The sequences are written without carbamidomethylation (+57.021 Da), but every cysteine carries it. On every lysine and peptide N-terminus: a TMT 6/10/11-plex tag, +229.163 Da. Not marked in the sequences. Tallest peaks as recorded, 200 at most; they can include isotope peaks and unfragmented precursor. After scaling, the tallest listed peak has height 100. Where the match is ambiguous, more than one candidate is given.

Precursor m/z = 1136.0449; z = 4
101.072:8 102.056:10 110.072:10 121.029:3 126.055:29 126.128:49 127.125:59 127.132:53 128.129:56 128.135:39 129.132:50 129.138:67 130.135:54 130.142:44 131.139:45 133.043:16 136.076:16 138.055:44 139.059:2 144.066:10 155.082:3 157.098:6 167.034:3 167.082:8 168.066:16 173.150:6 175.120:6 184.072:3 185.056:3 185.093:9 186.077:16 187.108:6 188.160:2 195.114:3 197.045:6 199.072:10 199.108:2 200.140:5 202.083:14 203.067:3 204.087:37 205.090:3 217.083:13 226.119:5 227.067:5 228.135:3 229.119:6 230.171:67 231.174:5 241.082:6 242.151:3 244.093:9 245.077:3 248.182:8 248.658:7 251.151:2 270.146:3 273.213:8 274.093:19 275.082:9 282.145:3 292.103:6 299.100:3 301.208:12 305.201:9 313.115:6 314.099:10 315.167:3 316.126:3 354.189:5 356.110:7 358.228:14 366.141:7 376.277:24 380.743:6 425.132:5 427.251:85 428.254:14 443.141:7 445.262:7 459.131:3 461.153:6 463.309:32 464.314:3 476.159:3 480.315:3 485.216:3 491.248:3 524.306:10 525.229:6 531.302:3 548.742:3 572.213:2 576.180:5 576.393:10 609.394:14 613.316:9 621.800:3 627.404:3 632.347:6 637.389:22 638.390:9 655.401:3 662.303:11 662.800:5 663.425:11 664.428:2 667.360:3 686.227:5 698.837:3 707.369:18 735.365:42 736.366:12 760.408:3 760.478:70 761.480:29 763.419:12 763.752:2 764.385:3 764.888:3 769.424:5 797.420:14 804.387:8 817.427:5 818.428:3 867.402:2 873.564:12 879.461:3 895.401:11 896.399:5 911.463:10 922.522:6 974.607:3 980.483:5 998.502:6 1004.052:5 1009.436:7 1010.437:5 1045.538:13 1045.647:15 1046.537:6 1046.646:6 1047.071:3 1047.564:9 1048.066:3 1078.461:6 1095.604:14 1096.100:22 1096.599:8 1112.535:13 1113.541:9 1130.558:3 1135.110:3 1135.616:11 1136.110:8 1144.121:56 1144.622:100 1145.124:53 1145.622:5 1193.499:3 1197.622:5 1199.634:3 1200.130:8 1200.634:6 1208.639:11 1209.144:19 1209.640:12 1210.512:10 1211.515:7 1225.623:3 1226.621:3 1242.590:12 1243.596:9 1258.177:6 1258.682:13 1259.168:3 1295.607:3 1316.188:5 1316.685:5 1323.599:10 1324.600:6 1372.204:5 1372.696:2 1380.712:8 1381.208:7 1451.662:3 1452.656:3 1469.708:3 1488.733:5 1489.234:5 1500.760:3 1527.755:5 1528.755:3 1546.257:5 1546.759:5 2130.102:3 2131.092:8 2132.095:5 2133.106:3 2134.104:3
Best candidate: AGS(ph)PLCNSNLQDSEEDVEPPSYHLFREDATLPSLSK
Match confidence: almost certain
PTMs: phosphorylation on S3 | Formula: C187[13C]8H305N48[15N]2O70PS | Mass error: -0.1 ppm | Share of listed intensity explained: 71% | Bond coverage: 21 of 35 | Protein match: Rho GTPase-activating protein 35 (Arhgap35, Q91YM2) | Residues: 973-1008 | Species: Mus musculus | Precursor neutral mass: 4540.150 Da
Fragment matches: 101.072 imm. Q | 102.056 imm. E | 110.072 imm. H | 126.128 reporter | 127.125 reporter | 127.132 reporter | 128.129 reporter | 128.135 reporter | 129.132 reporter | 129.138 reporter | 130.135 reporter | 130.142 reporter | 131.139 reporter | 133.043 imm. C(cam) | 136.076 imm. Y | 157.098 int PS-CO | 167.082 int PS-H2O | 184.072 int NS-H2O | 185.056 int DS-H2O | 185.093 int PS | 195.114 int PP | 199.072 int SE-H2O | 200.140 int NL-CO | 202.083 int NS | 203.067 int DS | 217.083 int SE | 227.067 int ED-H2O | 228.135 int NL | 229.119 int VE | 230.171 whole tag | 231.174 whole tag isotope | 242.151 int LQ | 244.093 int QD | 245.077 int ED | 251.151 int HL | 273.213 a1+ | 275.082 int CN | 282.145 int PPS | 301.208 b1+ | 315.167 int SNL | 316.126 int NSN | 358.228 b2+ | 376.277 y1+ | 380.743 y5++ | 427.251 b3-H3PO4+ | 428.254 b3-H3PO4+ isotope | 461.153 int DSEE | 463.309 y2+ | 464.314 y2+ isotope | 476.159 int CNSN | 485.216 int PLCN | 524.306 b4-H3PO4+ | 525.229 b3+ | 576.393 y3+ | 637.389 b5-H3PO4+ | 638.390 b5-H3PO4+ isotope | 663.425 y4+ | 664.428 y4+ isotope | 707.369 a5+ | 735.365 b5+ | 736.366 b5+ isotope | 760.478 y5+ | 761.480 y5+ isotope | 797.420 b6-H3PO4+ | 867.402 a6+ | 873.564 y6+ | 895.401 b6+ | 896.399 b6+ isotope | 911.463 b7-H3PO4+ | 974.607 y7+ | 998.502 b8-H3PO4+ | 1009.436 b7+ | 1010.437 b7+ isotope | 1045.647 y8+ | 1046.646 y8+ isotope | 1047.071 y16++ | 1078.461 b8-H2O+ | 1112.535 b9-H3PO4+ | 1113.541 b9-H3PO4+ isotope | 1144.121 y18++ | 1144.622 y18++ isotope | 1145.124 y18++ 2nd isotope | 1145.622 y18++ 3rd isotope | 1193.499 b9-NH3+ | 1199.634 y19-H2O++ | 1200.130 y19-NH3++ | 1200.634 y19-NH3++ isotope | 1208.639 y19++ | 1209.144 y19++ isotope | 1209.640 y19++ 2nd isotope | 1210.512 b9+ | 1211.515 b9+ isotope | 1225.623 b10-H3PO4+ | 1226.621 b10-H3PO4+ isotope | 1258.177 y20++ | 1258.682 y20++ isotope | 1295.607 a10+ | 1323.599 b10+ | 1324.600 b10+ isotope | 1451.662 b11+ | 1452.656 b11+ isotope

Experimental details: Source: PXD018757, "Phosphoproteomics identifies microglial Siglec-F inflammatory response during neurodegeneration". Taxonomy: Mus musculus. Recorded for this sample: method: TMT labelled, phosphopeptide enrichment, LC-MS/MS. The protease used was trypsin. Tandem mass spectra were obtained by HCD.